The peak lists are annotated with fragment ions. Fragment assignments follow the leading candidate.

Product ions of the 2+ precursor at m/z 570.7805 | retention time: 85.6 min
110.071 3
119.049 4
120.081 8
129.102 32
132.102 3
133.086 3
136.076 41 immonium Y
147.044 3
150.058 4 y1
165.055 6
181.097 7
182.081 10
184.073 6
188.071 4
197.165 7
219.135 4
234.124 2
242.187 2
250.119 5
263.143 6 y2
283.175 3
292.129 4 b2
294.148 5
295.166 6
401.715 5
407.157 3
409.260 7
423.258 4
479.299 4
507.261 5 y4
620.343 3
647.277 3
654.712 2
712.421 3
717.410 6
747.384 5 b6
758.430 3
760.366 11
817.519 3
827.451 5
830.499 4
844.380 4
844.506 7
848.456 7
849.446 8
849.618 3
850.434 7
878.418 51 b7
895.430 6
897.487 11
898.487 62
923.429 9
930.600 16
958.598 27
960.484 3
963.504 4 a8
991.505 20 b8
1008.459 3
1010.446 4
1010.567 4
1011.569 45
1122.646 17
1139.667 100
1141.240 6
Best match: YQARDLMLM (0.98)
Elemental formula: C49H81N13O14S2
Precursor mass error: -0.3 ppm
Intensity explained: 21%
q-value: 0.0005
Order taken from the database: Y1-Q2, A3-D5

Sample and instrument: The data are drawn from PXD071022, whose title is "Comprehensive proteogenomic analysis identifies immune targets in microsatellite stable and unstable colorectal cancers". Sampled organism(s): Homo sapiens. The workflow contained no protease digestion step. Measurements were performed with Orbitrap Ascend as the instrument.